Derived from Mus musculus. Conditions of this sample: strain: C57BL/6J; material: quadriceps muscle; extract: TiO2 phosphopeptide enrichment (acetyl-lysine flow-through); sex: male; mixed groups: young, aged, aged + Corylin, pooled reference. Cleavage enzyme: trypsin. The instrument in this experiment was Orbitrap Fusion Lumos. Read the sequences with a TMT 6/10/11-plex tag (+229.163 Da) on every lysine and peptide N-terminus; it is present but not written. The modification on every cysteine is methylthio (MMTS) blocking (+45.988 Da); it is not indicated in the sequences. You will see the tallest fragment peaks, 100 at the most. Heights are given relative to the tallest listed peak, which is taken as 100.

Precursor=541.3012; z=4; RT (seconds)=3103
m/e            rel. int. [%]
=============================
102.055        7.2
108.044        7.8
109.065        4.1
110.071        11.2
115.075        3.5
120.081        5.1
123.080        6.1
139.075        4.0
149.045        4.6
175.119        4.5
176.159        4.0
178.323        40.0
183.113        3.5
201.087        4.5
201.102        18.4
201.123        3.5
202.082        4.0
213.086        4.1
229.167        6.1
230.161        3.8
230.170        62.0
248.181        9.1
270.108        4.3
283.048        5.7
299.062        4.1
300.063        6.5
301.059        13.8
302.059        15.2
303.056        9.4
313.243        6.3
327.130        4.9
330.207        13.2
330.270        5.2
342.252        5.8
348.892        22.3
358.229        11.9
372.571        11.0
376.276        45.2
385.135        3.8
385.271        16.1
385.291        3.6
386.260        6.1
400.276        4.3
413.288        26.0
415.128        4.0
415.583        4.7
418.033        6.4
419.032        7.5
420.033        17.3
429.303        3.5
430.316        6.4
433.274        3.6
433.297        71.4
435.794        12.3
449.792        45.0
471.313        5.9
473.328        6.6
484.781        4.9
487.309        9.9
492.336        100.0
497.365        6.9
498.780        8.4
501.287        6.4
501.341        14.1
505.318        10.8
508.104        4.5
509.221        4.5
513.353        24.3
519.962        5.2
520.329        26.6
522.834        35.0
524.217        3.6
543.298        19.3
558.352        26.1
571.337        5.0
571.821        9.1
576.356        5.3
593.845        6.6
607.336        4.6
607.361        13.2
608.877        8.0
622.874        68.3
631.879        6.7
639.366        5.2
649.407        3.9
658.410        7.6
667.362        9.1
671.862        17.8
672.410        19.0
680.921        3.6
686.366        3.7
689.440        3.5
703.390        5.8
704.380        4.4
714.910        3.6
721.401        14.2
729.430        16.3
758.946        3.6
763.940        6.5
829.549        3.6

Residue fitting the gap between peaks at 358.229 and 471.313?
A gap of 113.084 fits leucine or isoleucine (L/I), residue mass 113.084.

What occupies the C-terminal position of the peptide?
Lysine, i.e. K.

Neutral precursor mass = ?
Using (m/z − 1.00728) × 4, the mass is 2161.176 Da.

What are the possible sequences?
QIS(ph)FKAEVNSSGK (confident, 99%)

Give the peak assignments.
102.055 is imm E, 120.081 is imm F, 230.170 is intact tag, 358.229 is b1, 376.276 is y1, 433.297 is y2, 471.313 is b2, 520.329 is y3, 522.834 is b5-98^2+, 558.352 is b6-98^2+, 571.821 is b5^2+, 607.336 is b6^2+, 607.361 is y4, 622.874 is b7-98^2+, 671.862 is b7^2+, 672.410 is b8-98^2+, 703.390 is y5-18, 704.380 is y5-17, 721.401 is y5, 729.430 is b9-98^2+